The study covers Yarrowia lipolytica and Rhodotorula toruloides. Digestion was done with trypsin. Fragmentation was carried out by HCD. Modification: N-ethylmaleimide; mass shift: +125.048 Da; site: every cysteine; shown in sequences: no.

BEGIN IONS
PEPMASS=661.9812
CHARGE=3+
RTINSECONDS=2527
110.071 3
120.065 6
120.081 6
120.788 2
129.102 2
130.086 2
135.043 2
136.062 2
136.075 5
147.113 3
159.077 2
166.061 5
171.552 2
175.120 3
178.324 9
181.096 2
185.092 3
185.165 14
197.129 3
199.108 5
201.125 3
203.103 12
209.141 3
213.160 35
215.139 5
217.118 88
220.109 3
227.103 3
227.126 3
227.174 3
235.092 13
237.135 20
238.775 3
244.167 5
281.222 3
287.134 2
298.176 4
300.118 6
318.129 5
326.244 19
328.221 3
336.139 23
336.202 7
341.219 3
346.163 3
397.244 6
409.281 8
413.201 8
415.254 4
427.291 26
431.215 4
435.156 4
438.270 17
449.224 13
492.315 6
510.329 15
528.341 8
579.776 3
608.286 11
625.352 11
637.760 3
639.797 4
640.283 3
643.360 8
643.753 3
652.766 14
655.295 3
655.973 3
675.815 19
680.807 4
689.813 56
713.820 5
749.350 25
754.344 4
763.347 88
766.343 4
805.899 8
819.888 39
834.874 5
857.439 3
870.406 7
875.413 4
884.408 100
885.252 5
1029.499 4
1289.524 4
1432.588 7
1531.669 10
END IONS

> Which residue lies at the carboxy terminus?
Threonine, T.

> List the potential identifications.
VHVGGNRHGDEGYFIEPT, 0.99

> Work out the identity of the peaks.
m/z 884.408: b(16)++
m/z 763.347: b(14)++
m/z 217.118: y(2)+
m/z 689.813: b(13)++
m/z 819.888: b(15)++
m/z 237.135: b(2)+
m/z 449.224: b(9)-NH3++
m/z 608.286: b(12)++
m/z 336.202: b(3)+
m/z 120.081: F immonium
m/z 120.065: y(1)+
m/z 199.108: y(2)-H2O+
m/z 136.075: Y immonium
m/z 875.413: b(16)-H2O++
m/z 1029.499: b(10)+
m/z 680.807: b(13)-H2O++
m/z 754.344: b(14)-H2O++
m/z 579.776: b(11)++
m/z 209.141: a(2)+
m/z 655.973: parent-H2O+++
m/z 857.439: b(8)+
m/z 110.071: H immonium
m/z 227.103: int(EP)
m/z 346.163: y(3)+

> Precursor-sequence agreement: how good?
Error -0.9 ppm vs. calculated m/z 661.9818.

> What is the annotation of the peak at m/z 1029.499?
The signal at m/z 1029.499 corresponds to b(10)+, namely the first 10 residues (VHVGGNRHGD), charge 1+.

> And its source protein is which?
RHTO0S10e01244g1_1 (RHTO0S_10e01244g, A0A061B5Q2, Rhodotorula toruloides), residues 369 to 386; number of other genes with the same peptide: 1.